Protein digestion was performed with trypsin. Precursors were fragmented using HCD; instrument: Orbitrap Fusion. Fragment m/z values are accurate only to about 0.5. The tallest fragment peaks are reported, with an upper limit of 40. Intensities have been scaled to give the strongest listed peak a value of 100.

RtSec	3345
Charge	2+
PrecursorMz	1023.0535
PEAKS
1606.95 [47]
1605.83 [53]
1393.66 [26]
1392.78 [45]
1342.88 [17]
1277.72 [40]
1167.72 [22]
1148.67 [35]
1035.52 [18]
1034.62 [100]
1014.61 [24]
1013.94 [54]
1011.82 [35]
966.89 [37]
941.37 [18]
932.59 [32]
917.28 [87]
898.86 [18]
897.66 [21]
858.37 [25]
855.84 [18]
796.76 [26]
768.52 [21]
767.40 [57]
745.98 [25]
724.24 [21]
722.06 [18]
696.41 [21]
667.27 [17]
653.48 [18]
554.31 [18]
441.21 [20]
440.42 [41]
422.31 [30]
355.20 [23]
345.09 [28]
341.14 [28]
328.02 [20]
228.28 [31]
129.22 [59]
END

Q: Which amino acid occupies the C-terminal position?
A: Arginine, i.e. R.

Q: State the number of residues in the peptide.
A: 19 amino acid residues.

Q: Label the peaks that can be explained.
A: 345.09 = y3 | 696.41 = y6 | 767.40 = y7 | 1034.62 = y10 | 1148.67 = y11 | 1277.72 = y12 | 1392.78 = y13 | 1605.83 = y15 | 917.28 = y17 2+ | 966.89 = y18 2+ | 341.14 = b3 | 440.42 = b4 | 554.31 = b5 | 653.48 = b6 | 768.52 = b7 | 897.66 = b8 | 422.31 = b4-H2O | 1013.94 = prec-H2O 2+ | 1035.52 = y10 isotope | 1393.66 = y13 isotope | 1606.95 = y15 isotope

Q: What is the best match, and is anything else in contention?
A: IVKVNVDENPGIASTYGIR (confidence 0.99)